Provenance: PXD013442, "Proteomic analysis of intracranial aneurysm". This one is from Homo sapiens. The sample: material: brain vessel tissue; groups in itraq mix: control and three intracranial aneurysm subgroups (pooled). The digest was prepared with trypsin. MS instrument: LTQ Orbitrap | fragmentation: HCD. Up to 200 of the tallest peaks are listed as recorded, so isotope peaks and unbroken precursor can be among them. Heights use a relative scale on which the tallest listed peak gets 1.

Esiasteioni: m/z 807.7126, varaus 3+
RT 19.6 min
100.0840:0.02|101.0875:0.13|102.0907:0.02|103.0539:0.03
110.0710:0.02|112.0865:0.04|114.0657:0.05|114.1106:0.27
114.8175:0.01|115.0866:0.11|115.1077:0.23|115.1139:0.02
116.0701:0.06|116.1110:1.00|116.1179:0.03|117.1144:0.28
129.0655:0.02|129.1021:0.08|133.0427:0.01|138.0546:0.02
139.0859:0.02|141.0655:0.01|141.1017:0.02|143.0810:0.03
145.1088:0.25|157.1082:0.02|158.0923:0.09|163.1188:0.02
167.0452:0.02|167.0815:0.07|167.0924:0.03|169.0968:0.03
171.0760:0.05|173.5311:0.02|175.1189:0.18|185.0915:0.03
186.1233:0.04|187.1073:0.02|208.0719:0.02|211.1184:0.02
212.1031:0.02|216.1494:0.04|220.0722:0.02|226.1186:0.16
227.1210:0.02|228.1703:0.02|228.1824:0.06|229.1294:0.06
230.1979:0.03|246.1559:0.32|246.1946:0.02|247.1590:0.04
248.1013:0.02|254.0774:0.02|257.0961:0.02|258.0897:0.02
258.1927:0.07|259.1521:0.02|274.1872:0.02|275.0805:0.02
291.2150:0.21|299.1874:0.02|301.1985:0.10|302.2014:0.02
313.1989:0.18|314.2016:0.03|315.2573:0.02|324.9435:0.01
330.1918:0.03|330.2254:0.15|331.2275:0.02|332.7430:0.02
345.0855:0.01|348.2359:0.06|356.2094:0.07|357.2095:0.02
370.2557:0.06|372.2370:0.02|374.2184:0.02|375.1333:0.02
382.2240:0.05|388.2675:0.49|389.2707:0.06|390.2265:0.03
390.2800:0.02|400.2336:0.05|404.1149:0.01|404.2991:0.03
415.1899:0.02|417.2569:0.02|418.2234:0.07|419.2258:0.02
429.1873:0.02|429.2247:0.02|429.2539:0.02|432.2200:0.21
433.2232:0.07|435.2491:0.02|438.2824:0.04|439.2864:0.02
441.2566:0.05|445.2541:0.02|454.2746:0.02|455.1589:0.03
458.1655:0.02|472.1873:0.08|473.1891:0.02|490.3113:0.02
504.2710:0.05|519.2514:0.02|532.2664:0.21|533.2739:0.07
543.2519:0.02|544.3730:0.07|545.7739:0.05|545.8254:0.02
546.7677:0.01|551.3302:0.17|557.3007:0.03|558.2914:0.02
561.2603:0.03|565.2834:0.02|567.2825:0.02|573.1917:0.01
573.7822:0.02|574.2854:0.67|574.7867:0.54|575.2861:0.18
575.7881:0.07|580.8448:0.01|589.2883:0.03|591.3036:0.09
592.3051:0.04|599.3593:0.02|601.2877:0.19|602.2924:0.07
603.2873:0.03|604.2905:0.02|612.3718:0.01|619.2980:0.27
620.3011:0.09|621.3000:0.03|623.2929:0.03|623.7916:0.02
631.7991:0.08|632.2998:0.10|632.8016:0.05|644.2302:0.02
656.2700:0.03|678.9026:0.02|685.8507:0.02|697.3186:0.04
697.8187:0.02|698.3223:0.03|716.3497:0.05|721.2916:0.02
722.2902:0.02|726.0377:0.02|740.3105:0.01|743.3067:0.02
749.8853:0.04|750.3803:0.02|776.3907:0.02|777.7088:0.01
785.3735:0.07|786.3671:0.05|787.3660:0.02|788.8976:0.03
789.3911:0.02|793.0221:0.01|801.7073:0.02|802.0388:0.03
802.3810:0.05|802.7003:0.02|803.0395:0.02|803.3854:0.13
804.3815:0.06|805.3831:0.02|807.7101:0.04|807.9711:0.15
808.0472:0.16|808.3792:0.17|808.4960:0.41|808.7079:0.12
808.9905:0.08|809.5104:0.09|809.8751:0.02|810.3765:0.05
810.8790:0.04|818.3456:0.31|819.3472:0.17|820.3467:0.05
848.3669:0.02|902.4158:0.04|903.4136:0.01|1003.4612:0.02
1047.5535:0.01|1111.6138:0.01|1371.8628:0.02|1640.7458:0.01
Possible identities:
1. [iTRAQ4plex]-LC[Carbamidomethyl]NSPSPQMN[Deamidated]GK[iTRAQ4plex]PC[Carbamidomethyl]EGEAR [98%]
PTMs: an iTRAQ 4-plex tag on the N-terminus, carbamidomethylation on C2, deamidation on N10, an iTRAQ 4-plex tag on K12 and carbamidomethylation on C14
Chemical formula: C92[13C]6H161N29[15N]2O34S3
Monoisotopic mass: 2420.1126 Da
Precursor error: +1.4 ppm
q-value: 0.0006
Residues the ladder does not order: P7-Q8, G16-E17
Labelled peaks: 175.12 y1; 246.16 y2; 432.22 y4; 561.26 y5; 721.29 y6; 818.35 y7; 545.77 y8++; 574.29 y9++; 631.80 y10++; 697.32 y11++; 809.88 y13++; 258.19 b1; 418.22 b2; 532.27 b3; 619.30 b4; 716.35 b5; 803.39 b6; 157.11 y1-H2O; 158.09 y1-NH3; 229.13 y2-NH3; 415.19 y4-NH3; 543.25 y5-H2O; 565.28 y9-H2O++; 601.29 b4-H2O; 785.37 b6-H2O; 230.20 a1; 390.23 a2; 504.27 a3; 591.30 a4; 801.71 precursor-H2O+++; 807.71 precursor+++; 167.08 int SP-H2O; 185.09 int SP; 226.12 int PQ; 258.09 int PC[Carbamidomethyl]; 275.08 int C[Carbamidomethyl]N; 330.23 int GK[iTRAQ4plex]; 370.26 int K[iTRAQ4plex]P; 375.13 int QMN[Deamidated]; 445.25 int N[Deamidated]GK[iTRAQ4plex]; 472.19 int PQMN[Deamidated]; 644.23 int PC[Carbamidomethyl]EGEA; 656.27 int PSPQMN[Deamidated]; 112.09 imm(R-NH3); 133.04 imm(C(cam)); 145.11 intact tag; 114.11 reporter; 115.11 reporter; 115.11 reporter; 116.11 reporter; 116.12 reporter; 117.11 reporter; 227.12 int PQ M+1; 247.16 y2 M+1; 331.23 int GK[iTRAQ4plex] M+1; 419.23 b2 M+1; 433.22 y4 M+1; 473.19 int PQMN[Deamidated] M+1; 533.27 b3 M+1; 574.79 y9++ M+1; 575.29 y9++ M+2; 575.79 y9++ M+3; 592.31 a4 M+1; 602.29 b4-H2O M+1; 620.30 b4 M+1; 621.30 b4 M+2; 632.30 y10++ M+1; 632.80 y10++ M+2; 697.82 y11++ M+1; 698.32 y11++ M+2; 722.29 y6 M+1; 802.04 precursor-H2O+++ M+1; 804.38 b6 M+1; 805.38 b6 M+2; 819.35 y7 M+1; 820.35 y7 M+2